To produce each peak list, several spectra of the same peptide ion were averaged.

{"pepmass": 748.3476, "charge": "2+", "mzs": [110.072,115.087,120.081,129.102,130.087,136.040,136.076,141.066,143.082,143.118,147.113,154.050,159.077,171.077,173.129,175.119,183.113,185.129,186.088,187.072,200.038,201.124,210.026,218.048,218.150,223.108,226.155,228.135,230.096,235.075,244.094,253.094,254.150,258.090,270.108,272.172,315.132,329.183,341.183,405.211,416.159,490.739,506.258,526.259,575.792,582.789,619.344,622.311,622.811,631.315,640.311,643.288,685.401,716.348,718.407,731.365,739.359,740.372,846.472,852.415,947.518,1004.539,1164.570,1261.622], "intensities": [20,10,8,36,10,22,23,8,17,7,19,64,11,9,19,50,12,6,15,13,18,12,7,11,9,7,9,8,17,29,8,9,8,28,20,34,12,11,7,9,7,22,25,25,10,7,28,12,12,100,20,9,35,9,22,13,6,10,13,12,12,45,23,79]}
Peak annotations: 175.119: y1 +R | 405.211: y3 +TE | 506.258: y4 +T | 619.344: y5 +I | 718.407: y6 +V | 846.472: y7 +Q | 947.518: y8 +T | 1004.539: y9 +G | 1164.570: y10 +C(cam) | 582.789: y10++ | 1261.622: y11 +P | 631.315: y11++ | 235.075: b2 +SM(ox) | 622.311: y11-H2O++ | 171.077: b2-CH4SO | 716.348: precursor-CH4SO++ | 329.183: internal TQV | 416.159: internal PC(cam)GT | 643.288: internal PC(cam)GTQV | 622.811: y11-H2O++ iso1
Assignment: SM(ox)PC(cam)GTQVITTER
Estimated confidence: secure
Bond coverage: 10 of 12

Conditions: The sample originates from Escherichia coli. MS2 fragmentation method: HCD.